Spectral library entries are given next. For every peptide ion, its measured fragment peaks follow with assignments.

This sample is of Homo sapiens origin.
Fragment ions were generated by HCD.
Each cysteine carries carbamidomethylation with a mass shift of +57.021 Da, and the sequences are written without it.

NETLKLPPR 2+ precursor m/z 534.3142
369.224 999 (y3)
610.402 665 (y5)
482.309 624 (y4)
723.481 478 (y6)
244.093 465 (b2)
824.534 450 (y7)
129.102 340
327.130 283 (b3-H2O)
412.770 238 (y7(2+))
699.402 208 (b6)
175.119 194 (y1)
440.213 169 (b4-H2O)
216.098 156 (a2)
525.799 156 (parent-NH3(2+))
689.845 148
345.140 140 (b3)
595.284 133
708.369 74
226.082 70 (b2-H2O)
525.313 56 (parent-H2O(2+))
707.677 55
147.113 53
272.170 53 (y2)
227.066 51 (b2-NH3)
477.289 49 (y8(2+))
516.800 48
625.656 42
682.383 41 (b6-NH3)
225.042 41
260.197 41
254.160 38 (y2-H2O)
242.187 35 (internal LK)
129.094 33
440.701 32
110.072 32
187.144 31
299.985 31
120.081 29
244.074 29
144.700 28
274.286 28
199.071 27
212.647 26
129.109 22
156.883 21
Conf.: 99%

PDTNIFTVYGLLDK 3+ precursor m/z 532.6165
120.080 999 (F immonium)
411.245 435
156.075 407
136.075 390 (Y immonium)
583.252 389
708.388 360 (y6)
541.257 297 (b5)
287.137 293
545.326 277 (y5)
428.175 269 (b4)
122.026 267
269.126 260
162.111 232
130.085 228 (y1-NH3)
262.137 227 (y2)
179.047 217
126.091 215
221.920 187
513.263 175 (a5)
130.049 174
147.112 152 (y1)
116.070 137
375.219 126 (y3)
908.498 113 (y8)
334.174 111 (internal YGL)
173.127 108
129.101 108 (y1-H2O)
123.953 108
807.463 106 (y7)
371.137 106
421.723 105
514.287 99
128.069 96
180.100 93
231.112 92
216.097 89
244.937 86
162.020 84
213.086 82 (b2)
152.069 81
271.105 81
233.057 80
110.070 80
524.235 80 (b5-NH3)
407.177 78
239.093 77
771.363 77 (b7-H2O)
199.070 75
132.010 70
145.059 68
148.074 66
469.103 65
308.090 64
144.100 63
447.345 61
114.065 59
314.132 41 (b3)
166.085 40
169.060 40
451.093 39
235.142 39
313.115 39
168.100 39
141.017 38
Conf.: 99%

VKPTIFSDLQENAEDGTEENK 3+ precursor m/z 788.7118
129.102 999 (y1-H2O)
792.333 443 (y7)
677.312 436 (y6)
921.372 376 (y8)
136.076 339
768.428 313
120.081 265 (F immonium)
181.097 226
249.160 215
1106.463 205 (y10)
261.156 205 (y2)
661.319 200 (internal PTIFSD)
310.176 197
294.179 117 (internal PTI-H2O)
888.487 112 (b8)
992.412 108 (y9)
228.171 102 (b2)
643.310 101
213.087 90
226.119 89
431.265 87
390.197 86 (y3)
1235.517 83 (y11)
459.261 80 (internal PTIF)
130.087 79 (y1-NH3)
1032.516 78
570.327 77
159.113 76
175.119 76
129.111 72
1090.474 71
522.328 71 (b5-NH3)
958.481 70
201.122 69
372.187 65 (y3-H2O)
226.083 58
468.280 58
147.113 57 (y1)
199.108 56
171.113 54
258.105 53
231.096 52
312.192 52 (internal PTI)
486.342 52
529.368 51
277.154 50
241.082 50
357.798 49
226.154 49
328.171 46
248.749 46
233.163 45
199.071 43
110.072 43
237.949 41
253.642 41
260.386 41
158.093 40
153.048 35
119.785 28
128.899 27
111.036 26
Conf.: 99%